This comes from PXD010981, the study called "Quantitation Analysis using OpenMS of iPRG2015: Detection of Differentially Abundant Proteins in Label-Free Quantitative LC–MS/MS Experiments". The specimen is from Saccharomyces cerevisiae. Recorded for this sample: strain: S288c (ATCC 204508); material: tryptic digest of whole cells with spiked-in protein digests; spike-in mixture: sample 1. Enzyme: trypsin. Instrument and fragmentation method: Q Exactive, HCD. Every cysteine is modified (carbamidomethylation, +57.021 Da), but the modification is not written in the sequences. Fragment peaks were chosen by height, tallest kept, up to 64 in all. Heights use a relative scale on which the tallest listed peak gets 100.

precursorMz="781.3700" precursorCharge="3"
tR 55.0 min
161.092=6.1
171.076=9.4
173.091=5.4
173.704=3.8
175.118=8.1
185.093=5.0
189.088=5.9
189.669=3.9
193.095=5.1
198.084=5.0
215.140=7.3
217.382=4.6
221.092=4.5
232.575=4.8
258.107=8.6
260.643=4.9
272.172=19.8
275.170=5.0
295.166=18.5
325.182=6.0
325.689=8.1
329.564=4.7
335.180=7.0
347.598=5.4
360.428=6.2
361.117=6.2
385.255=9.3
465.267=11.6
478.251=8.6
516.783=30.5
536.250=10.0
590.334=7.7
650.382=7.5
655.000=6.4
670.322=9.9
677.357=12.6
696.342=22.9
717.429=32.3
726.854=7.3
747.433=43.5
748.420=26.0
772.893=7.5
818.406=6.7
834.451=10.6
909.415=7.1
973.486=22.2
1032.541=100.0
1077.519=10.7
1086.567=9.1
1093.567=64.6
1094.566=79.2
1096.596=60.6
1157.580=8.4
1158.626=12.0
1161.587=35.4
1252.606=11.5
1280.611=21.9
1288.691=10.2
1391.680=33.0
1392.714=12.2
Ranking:
1. STSTTNDMITEEPTSPHQIPR: 99%
Theoretical neutral mass: 2341.0856 Da; Mass error: +1.1 ppm; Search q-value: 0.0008; Protein's organism: Saccharomyces cerevisiae; Neutral mass: 2341.088 Da; Order not shown by the fragments: S1-T2, S3-D7, M8-I9, T10-E11, P13-T14, H17-Q18
Peak annotations:
| m/z | ion |
|---|---|
| 1032.541 | y9 |
| 747.433 | y6 |
| 1161.587 | y10 |
| 1391.680 | y12 |
| 516.783 | y9 2+ |
| 696.342 | y12 2+ |
| 272.172 | y2 |
| 1077.519 | y19 2+ |
| 834.451 | y7 |
| 171.076 | b2-H2O |
| 385.255 | y3 |
| 258.107 | b3-H2O |
| 325.689 | y5 2+ |
| 175.118 | y1 |
| 650.382 | y5 |
| 818.406 | y14 2+ |
| 361.117 | int. NDM |
| 161.092 | a2 |
| 189.088 | b2 |